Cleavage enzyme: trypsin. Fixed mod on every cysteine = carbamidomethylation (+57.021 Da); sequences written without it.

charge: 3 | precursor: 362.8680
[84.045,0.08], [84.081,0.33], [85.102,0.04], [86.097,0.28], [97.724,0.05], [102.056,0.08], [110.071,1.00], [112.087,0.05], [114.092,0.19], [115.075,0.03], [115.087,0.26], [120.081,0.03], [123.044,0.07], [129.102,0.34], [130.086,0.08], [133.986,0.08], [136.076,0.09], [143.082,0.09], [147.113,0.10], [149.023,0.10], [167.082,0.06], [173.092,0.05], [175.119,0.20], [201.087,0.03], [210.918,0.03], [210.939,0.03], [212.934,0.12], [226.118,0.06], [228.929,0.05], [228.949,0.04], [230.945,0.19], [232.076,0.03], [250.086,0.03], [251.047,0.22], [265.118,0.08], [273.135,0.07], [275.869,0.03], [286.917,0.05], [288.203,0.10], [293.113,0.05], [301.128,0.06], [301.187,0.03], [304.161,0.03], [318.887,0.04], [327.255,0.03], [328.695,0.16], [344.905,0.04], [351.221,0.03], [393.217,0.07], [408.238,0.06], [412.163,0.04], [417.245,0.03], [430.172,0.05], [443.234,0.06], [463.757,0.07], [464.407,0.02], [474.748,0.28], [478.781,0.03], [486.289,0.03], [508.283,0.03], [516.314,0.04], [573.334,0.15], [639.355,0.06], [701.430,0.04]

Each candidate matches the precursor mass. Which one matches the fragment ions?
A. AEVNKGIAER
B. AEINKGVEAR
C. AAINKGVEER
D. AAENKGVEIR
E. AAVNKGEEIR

D.

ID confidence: 99%
Explained peaks:
84.045	imm E-H2O
84.081	imm K-NH3
86.097	imm L/I
102.056	imm E
112.087	imm R-NH3
115.087	a2
143.082	b2
175.119	y1
288.203	y2
351.221	y6++
408.238	y7++
417.245	y3
463.757	y8-H2O++
508.283	y9++
516.314	y4
573.334	y5
701.430	y6